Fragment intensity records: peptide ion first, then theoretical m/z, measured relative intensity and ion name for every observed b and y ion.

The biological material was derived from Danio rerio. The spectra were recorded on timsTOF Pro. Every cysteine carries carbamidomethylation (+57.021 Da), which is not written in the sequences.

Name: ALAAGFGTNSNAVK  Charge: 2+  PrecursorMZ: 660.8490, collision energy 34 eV
    256.166 = 342 (b3)
    327.203 = 628 (b4)
    384.224 = 699 (b5)
    431.261 = 214 (y4)
    518.293 = 371 (y5)
    531.293 = 328 (b6)
    588.314 = 799 (b7)
    632.336 = 542 (y6)
    733.384 = 528 (y7)
    790.405 = 999 (y8)
    803.405 = 542 (b9)
    937.474 = 828 (y9)
    994.495 = 128 (y10)
    1065.532 = 171 (y11)
    1136.569 = 157 (y12)

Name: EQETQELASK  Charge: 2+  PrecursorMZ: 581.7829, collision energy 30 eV
    305.182 = 220 (y3)
    387.151 = 180 (b3)
    418.266 = 639 (y4)
    547.309 = 919 (y5)
    675.367 = 440 (y6)
    776.415 = 999 (y7)
    905.457 = 679 (y8)
    1016.453 = 180 (b9)

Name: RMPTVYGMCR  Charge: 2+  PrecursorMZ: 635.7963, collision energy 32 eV
    288.149 = 856 (b2)
    385.202 = 416 (b3)
    486.249 = 333 (b4)
    523.212 = 416 (y4)
    585.318 = 999 (b5)
    686.275 = 619 (y5)
    748.381 = 345 (b6)
    785.343 = 511 (y6)
    805.403 = 250 (b7)
    886.391 = 238 (y7)
    936.443 = 547 (b8)
    983.444 = 714 (y8)
    1096.474 = 345 (b9)
    1114.484 = 131 (y9)

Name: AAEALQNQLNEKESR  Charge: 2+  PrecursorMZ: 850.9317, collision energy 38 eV
    262.151 = 587 (y2)
    272.124 = 371 (b3)
    343.161 = 711 (b4)
    391.194 = 546 (y3)
    456.245 = 669 (b5)
    519.289 = 999 (y4)
    584.304 = 639 (b6)
    648.331 = 422 (y5)
    698.347 = 103 (b7)
    762.374 = 474 (y6)
    826.405 = 381 (b8)
    875.458 = 402 (y7)
    939.489 = 124 (b9)
    1003.517 = 227 (y8)
    1053.532 = 227 (b10)
    1117.560 = 247 (y9)
    1245.618 = 103 (y10)
    1358.702 = 216 (y11)

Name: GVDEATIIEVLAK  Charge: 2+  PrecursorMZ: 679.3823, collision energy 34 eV
    272.124 = 500 (b3)
    331.234 = 433 (y3)
    401.167 = 644 (b4)
    430.302 = 233 (y4)
    472.204 = 266 (b5)
    559.345 = 522 (y5)
    672.429 = 100 (y6)
    785.513 = 999 (y7)
    886.561 = 444 (y8)
    957.598 = 477 (y9)
    1201.667 = 599 (y11)

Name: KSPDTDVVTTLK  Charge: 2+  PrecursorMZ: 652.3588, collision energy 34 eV
    260.197 = 372 (y2)
    313.187 = 276 (b3)
    361.245 = 436 (y3)
    428.214 = 521 (b4)
    462.292 = 425 (y4)
    529.262 = 521 (b5)
    561.361 = 999 (y5)
    644.289 = 234 (b6)
    660.429 = 446 (y6)
    743.357 = 393 (b7)
    775.456 = 223 (y7)
    842.425 = 234 (b8)
    876.504 = 680 (y8)
    943.473 = 287 (b9)
    991.531 = 340 (y9)
    1044.521 = 340 (b10)
    1088.583 = 797 (y10)
    1157.605 = 266 (b11)
    1175.615 = 308 (y11)

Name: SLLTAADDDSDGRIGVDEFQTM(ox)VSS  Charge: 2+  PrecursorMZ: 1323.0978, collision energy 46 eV
    314.207 = 562 (b3)
    415.255 = 537 (b4)
    439.186 = 400 (y4)
    486.292 = 325 (b5)
    540.233 = 999 (y5)
    557.329 = 475 (b6)
    668.292 = 112 (y6)
    672.356 = 375 (b7)
    787.383 = 112 (b8)
    815.360 = 137 (y7)
    902.410 = 112 (b9)
    944.403 = 137 (y8)
    989.442 = 112 (b10)
    1059.430 = 500 (y9)
    1215.520 = 637 (y11)
    1317.592 = 350 (b13)

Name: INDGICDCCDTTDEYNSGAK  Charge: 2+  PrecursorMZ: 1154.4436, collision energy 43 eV
    275.171 = 352 (y3)
    343.161 = 324 (b3)
    362.203 = 549 (y4)
    400.183 = 999 (b4)
    476.246 = 478 (y5)
    513.267 = 450 (b5)
    639.310 = 155 (y6)
    768.352 = 492 (y7)
    788.324 = 633 (b7)
    883.379 = 324 (y8)
    948.355 = 633 (b8)
    984.427 = 310 (y9)
    1085.475 = 155 (y10)
    1108.386 = 295 (b9)

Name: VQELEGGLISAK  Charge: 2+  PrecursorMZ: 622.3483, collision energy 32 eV
    218.150 = 340 (y2)
    228.134 = 168 (b2)
    305.182 = 217 (y3)
    357.177 = 281 (b3)
    418.266 = 232 (y4)
    470.261 = 408 (b4)
    531.350 = 97 (y5)
    588.372 = 288 (y6)
    599.304 = 150 (b5)
    645.393 = 999 (y7)
    656.325 = 79 (b6)
    713.346 = 34 (b7)
    774.436 = 902 (y8)
    887.520 = 643 (y9)
    1016.562 = 318 (y10)
    1144.621 = 82 (y11)